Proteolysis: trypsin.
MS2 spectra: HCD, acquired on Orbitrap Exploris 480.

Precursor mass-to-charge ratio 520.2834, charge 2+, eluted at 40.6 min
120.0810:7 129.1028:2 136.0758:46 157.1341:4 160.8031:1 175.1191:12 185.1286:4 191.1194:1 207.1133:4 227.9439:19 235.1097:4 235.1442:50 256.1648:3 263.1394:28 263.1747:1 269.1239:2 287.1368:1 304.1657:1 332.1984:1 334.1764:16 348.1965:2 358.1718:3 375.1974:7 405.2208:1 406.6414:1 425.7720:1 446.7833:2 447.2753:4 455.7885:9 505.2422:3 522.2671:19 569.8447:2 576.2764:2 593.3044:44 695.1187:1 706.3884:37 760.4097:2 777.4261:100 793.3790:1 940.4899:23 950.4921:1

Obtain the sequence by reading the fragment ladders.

Precursor at m/z 520.2834 and 2+, hence neutral mass 1038.552 Da.

Here is the y series, read from the C-terminus and starting from water plus a proton (19.018):
y1 175.1191: +156.1013 = R
y3 375.1974: +200.0783 = a gap, perhaps A + E
y4 522.2671: +147.0697 = F
y5 593.3044: +71.0373 = A
y6 706.3884: +113.0840 = L/I
y7 777.4261: +71.0377 = A
y8 940.4899: +163.0638 = Y
Interval from the last y ion to the full peptide (MH+): 99.07 = V

b series, read from the N-terminus, beginning at a proton (1.007):
b2 263.1394: +262.1321 = a gap, perhaps V + Y
b3 334.1764: +71.0370 = A

The steps fix VYALAF[gap 200.0783]R, where a mass stands for residues that they leave open. I and L are not distinguished.

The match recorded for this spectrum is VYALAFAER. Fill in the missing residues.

AE weighs 200.080, for the gap of 200.0783.
Total: 1038.550 Da calculated, 1038.552 Da from the precursor.

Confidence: 99%
Marked peaks: [(777.43, "y7"), (235.14, "a2"), (136.08, "imm Y"), (593.30, "y5"), (706.39, "y6"), (263.14, "b2"), (940.49, "y8"), (522.27, "y4"), (334.18, "b3"), (175.12, "y1"), (120.08, "imm F"), (375.20, "y3"), (235.11, "YA internal"), (185.13, "AL internal"), (207.11, "YA-CO internal"), (157.13, "AL-CO internal"), (505.24, "y4-NH3"), (358.17, "y3-NH3"), (256.16, "ALA internal"), (576.28, "y5-NH3"), (287.14, "y2-NH3"), (332.20, "LAF internal")]